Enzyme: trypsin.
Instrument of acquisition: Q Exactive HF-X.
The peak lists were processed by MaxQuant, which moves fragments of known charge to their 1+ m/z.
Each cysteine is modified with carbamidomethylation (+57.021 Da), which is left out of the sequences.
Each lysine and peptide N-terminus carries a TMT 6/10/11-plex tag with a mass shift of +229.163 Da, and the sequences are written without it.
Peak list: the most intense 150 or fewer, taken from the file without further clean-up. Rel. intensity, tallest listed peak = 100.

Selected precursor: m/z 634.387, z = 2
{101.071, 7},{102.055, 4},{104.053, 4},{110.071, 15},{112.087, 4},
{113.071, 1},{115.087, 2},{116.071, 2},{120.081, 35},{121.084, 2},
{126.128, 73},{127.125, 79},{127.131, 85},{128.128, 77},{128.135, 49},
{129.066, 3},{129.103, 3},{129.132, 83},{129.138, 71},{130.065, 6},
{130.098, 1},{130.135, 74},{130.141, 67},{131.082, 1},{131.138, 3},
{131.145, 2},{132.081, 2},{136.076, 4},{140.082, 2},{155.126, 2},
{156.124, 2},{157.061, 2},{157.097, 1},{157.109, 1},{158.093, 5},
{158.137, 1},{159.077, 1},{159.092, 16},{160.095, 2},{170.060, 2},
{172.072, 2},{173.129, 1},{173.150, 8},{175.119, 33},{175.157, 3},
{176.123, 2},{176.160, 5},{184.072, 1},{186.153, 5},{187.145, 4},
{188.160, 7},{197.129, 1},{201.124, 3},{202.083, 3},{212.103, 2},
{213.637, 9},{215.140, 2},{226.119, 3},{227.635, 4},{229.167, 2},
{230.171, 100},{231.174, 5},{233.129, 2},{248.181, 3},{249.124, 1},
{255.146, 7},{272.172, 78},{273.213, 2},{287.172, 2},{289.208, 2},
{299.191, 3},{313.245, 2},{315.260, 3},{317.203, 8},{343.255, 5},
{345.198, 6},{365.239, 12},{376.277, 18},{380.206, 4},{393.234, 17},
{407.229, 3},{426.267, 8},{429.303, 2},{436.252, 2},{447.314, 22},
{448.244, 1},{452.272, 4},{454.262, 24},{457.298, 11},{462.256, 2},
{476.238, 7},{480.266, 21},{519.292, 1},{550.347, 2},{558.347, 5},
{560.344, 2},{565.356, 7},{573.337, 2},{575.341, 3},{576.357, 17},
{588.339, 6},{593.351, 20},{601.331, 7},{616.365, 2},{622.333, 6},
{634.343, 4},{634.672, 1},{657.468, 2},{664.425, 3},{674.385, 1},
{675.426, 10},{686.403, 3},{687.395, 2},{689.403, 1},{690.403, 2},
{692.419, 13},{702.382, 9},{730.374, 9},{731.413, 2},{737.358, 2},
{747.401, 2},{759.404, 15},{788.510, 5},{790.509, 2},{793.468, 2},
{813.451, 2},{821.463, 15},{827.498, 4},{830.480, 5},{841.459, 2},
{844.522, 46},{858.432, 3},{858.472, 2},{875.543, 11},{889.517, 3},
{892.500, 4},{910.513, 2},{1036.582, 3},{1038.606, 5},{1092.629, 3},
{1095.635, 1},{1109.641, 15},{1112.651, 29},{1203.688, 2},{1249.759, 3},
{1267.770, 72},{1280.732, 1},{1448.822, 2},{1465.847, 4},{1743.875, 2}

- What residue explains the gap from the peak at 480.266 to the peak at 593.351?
  The step is 113.085; leucine or isoleucine (L/I) has residue mass 113.084 and matches it.

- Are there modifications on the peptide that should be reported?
  No, none to report.

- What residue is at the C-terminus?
  Lysine, i.e. K.

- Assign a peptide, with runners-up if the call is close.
  YSLVEAK
Confidence in the match: very high, 99%

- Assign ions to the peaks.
  230.171 cleaved tag, 127.131 tag reporter, 129.132 tag reporter, 127.125 tag reporter, 128.128 tag reporter, 130.135 tag reporter, 126.128 tag reporter, 1267.770 p, 129.138 tag reporter, 130.141 tag reporter, 128.135 tag reporter, 447.314 y2, 480.266 b2, 593.351 b3, 376.277 y1, 393.234 b1, 576.357 y3, 821.463 b5, 692.419 b4, 365.239 a1, 875.543 y6, 675.426 y4, 565.356 a3, 788.510 y5, 231.174 cleaved tag M+1, 558.347 y3-H2O, 136.076 immonium Y, 892.500 b6, 452.272 a2, 102.055 immonium E, 131.138 tag reporter, 664.425 a4, 575.341 b3-H2O, 793.468 a5, 462.256 b2-H2O, 131.145 tag reporter, 429.303 y2-H2O

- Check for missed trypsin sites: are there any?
  Missed sites: 0.

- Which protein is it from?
  Desmoplakin (DSP, P15924), residues 2029 to 2035.

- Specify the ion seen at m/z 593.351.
  m/z: 593.351 | Ion: b3 | Description: the first 3 residues (YSL), charge 1+